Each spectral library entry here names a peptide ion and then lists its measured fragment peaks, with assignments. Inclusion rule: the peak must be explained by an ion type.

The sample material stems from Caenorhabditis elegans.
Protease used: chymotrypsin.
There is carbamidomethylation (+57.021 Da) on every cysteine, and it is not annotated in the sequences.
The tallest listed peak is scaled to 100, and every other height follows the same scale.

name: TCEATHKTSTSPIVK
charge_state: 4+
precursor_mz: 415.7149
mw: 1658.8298
x: [147.11, 228.17, 234.09, 244.08, 246.18, 262.09, 298.18, 310.15, 310.21, 359.27, 361.12, 367.21, 391.13, 438.25, 456.21, 456.32, 462.17, 543.35, 832.48]
relInt: [44, 13, 11, 5, 71, 39, 8, 6, 14, 25, 11, 5, 7, 4, 6, 100, 4, 10, 7]
annotation: ["y1", "y2-H2O", "a2", "b2-H2O", "y2", "b2", "internal SPI", "internal ATH", "internal PIV", "y3", "internal CEA", "internal THK", "b3", "internal ATHK", "b8-H2O 2+", "y4", "b4", "y5", "y8"]
How sure: 0.99

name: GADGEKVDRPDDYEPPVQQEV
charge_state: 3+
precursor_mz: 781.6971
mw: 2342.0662
x: [169.13, 195.11, 197.13, 209.09, 227.10, 229.12, 244.09, 247.13, 257.12, 294.18, 301.11, 325.19, 328.11, 357.18, 368.16, 375.19, 386.17, 390.17, 402.16, 412.15, 422.24, 430.16, 484.21, 485.24, 550.30, 620.22, 657.32, 679.34, 700.81, 772.35, 796.42, 928.45, 976.44, 1140.53, 1255.56, 1390.63, 1418.62, 1519.67, 1529.65, 1547.66, 1626.71, 1644.72, 1741.78, 1812.84, 1840.84, 1968.90]
relInt: [6, 4, 3, 2, 2, 25, 5, 2, 8, 13, 3, 6, 3, 14, 4, 2, 2, 2, 2, 3, 18, 4, 3, 7, 5, 2, 4, 3, 2, 4, 14, 5, 2, 8, 29, 4, 15, 19, 13, 100, 4, 41, 17, 8, 16, 8]
annotation: ["internal PV-CO", "internal PP", "internal PV", "internal EP-H2O", "internal EP", "y2-H2O", "b3", "y2", "internal QQ", "internal PPV", "b4", "internal PVQ", "internal PDD", "y3-H2O", "internal QQE-H2O", "y3", "internal QQE", "internal YEP", "a5", "b5-H2O", "internal PPVQ", "b5", "internal DRPD", "y4-H2O", "internal PPVQQ", "internal PDDYE", "b7", "internal PPVQQE", "b13-H2O 2+", "b8", "y7", "b9", "b18-NH3 2+", "b11", "b12", "a13", "b13", "a14", "b14-H2O", "b14", "b15-H2O", "b15", "b16", "a17", "b17", "b18"]
How sure: 0.99